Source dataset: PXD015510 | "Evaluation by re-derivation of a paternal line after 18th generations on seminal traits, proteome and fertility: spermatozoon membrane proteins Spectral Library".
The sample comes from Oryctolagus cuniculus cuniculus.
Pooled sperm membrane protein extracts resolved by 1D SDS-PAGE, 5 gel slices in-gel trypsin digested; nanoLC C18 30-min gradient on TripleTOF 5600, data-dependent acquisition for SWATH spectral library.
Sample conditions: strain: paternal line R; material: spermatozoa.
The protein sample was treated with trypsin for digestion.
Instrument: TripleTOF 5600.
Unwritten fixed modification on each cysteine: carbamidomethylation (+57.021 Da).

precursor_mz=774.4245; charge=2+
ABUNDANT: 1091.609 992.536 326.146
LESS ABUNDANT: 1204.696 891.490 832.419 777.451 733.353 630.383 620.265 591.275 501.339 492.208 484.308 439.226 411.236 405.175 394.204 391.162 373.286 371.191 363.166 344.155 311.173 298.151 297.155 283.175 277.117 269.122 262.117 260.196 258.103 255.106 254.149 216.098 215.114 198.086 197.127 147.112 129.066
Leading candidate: GAGGTIVTNFEQLIK, almost certain
Chemical formula: C69H114N18O22
Theoretical neutral mass: 1546.8355 Da
Explained intensity: 70%
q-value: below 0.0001
From protein: Ribitol-5-phosphate transferase (FKTN, G1T219)
Neutral mass: 1546.834 Da
Peaks accounted for: [(992.536, "y(8)"), (1091.609, "y(9)"), (326.146, "b(5)-H2O"), (439.226, "b(6)-H2O"), (216.098, "internal-TN"), (198.086, "internal-TN-H2O"), (1204.696, "y(10)"), (891.490, "y(7)"), (405.175, "internal-FEQ"), (344.155, "b(5)"), (501.339, "y(4)"), (262.117, "internal-NF"), (630.383, "y(5)"), (363.166, "internal-TNF"), (147.112, "y(1)"), (777.451, "y(6)"), (391.162, "internal-NFE"), (484.308, "y(4)-NH3"), (371.191, "internal-EQL"), (373.286, "y(3)"), (492.208, "internal-TNFE"), (277.117, "internal-FE"), (129.066, "b(2)"), (260.196, "y(2)")]